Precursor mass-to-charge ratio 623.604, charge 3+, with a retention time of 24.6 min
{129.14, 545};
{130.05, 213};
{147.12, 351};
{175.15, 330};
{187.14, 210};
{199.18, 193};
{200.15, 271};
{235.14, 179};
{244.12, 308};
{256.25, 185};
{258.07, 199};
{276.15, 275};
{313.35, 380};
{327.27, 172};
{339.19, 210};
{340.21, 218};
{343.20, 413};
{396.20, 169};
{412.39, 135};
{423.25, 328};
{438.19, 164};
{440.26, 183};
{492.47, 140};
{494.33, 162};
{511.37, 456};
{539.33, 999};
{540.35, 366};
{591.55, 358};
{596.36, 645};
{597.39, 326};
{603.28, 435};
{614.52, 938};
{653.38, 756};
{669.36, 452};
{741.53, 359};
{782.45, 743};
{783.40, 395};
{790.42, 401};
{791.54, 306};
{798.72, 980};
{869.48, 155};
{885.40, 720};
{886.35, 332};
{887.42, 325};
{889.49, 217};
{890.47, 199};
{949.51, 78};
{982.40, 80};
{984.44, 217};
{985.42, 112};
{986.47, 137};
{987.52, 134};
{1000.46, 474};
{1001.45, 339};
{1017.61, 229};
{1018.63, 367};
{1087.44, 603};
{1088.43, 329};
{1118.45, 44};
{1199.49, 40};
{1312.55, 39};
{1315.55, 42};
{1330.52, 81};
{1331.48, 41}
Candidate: REGPVGGESDSEDMFEK (0.99)
Modifications: none
Formula: C76H117N21O32S
Calculated mass: 1867.7894 Da
Matched intensity: 52%
Bond coverage: 13 of 16
Source protein: Microtubule cross-linking factor 1 (Mtcl1, Q3UHU5)
Residues: 760-776
Protein's organism: Mus musculus
Residues the ladder does not order: R1-G3, S11-E12
Fragment matches: 129.14 a1 or y1-H2O, 147.12 y1, 276.15 y2, 327.27 b7 2+, 343.20 b3, 423.25 y3, 440.26 b4, 539.33 b5, 540.35 b5 M+1, 596.36 b6, 597.39 b6 M+1, 653.38 b7, 669.36 y5, 782.45 b8, 783.40 b8 M+1, 869.48 b9, 885.40 y7, 886.35 y7 M+1, 982.40 y8-H2O, 984.44 b10, 985.42 b10 M+1, 1000.46 y8, 1001.45 y8 M+1, 1087.44 y9, 1088.43 y9 M+1, 1199.49 y10-NH3, 1312.55 y12-H2O, 1315.55 b13, 1330.52 y12, 1331.48 y12 M+1

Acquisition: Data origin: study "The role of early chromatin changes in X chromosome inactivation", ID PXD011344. The sample under study is from Mus musculus. Recorded for this sample: strain: TX1072 female embryonic stem cell line or derived clone; material: embryonic stem cell nuclear extract; extract: anti-FLAG immunoprecipitation, on-bead digest. The peptides come from proteins digested with trypsin. The fragmentation method was HCD, and the measurements were made on Orbitrap Fusion. Fragment masses are of low resolution, good to about 0.5 m/z.